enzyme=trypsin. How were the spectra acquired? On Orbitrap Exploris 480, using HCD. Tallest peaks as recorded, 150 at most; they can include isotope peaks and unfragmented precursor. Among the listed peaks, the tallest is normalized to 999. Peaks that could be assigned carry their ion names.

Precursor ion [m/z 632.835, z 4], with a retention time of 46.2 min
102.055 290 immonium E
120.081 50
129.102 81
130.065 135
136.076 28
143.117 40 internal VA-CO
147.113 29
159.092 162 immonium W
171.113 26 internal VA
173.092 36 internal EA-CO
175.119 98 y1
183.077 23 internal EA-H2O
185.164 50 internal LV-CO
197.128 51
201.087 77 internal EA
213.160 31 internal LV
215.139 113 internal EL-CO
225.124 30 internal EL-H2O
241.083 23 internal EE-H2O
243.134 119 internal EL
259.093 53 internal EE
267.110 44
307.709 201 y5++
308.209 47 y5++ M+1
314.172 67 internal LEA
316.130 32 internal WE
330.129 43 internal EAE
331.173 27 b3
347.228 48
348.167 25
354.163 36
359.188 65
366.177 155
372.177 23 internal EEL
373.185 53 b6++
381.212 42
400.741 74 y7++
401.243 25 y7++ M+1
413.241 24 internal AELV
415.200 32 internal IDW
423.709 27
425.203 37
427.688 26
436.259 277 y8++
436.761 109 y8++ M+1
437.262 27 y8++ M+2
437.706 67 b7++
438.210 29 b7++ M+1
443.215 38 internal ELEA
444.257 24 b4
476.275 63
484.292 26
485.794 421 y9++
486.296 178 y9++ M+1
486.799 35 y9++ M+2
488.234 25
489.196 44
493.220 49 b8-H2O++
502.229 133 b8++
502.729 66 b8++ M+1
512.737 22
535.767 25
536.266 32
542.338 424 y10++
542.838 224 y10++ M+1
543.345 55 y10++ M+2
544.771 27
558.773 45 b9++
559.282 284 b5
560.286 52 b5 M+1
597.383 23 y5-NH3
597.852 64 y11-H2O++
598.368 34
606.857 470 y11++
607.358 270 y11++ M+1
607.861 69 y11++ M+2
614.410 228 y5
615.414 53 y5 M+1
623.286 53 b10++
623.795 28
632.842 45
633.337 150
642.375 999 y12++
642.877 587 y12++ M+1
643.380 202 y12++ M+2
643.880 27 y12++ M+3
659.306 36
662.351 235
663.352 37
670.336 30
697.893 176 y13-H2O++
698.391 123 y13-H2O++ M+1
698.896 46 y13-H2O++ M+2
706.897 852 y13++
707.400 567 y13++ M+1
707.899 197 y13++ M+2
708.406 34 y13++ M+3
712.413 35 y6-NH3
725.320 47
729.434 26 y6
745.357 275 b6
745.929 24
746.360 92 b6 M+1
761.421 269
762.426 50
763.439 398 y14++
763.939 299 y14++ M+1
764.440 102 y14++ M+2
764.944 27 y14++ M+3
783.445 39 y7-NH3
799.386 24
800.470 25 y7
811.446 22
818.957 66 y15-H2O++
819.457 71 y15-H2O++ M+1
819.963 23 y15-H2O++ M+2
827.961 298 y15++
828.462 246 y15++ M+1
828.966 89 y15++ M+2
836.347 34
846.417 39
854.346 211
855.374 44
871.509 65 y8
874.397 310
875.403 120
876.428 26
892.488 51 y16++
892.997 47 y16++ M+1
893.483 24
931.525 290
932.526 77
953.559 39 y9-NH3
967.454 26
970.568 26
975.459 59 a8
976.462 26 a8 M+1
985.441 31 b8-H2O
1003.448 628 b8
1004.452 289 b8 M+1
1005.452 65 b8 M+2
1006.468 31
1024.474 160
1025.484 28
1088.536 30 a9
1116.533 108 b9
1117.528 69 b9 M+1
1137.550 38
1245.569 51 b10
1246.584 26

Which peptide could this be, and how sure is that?
#1 SSRIDWEELEAELVAADIGIRR | 0.99
Probably co-isolated: EHVPFDEIGIVWESIK, charge 3, m/z 633.33; its peaks: y1 147.113, b2 267.110, y3 347.228, b3 366.177, y4 476.275, y5 662.351, y6 761.421, y8 931.525, b8 967.454, b9 1024.474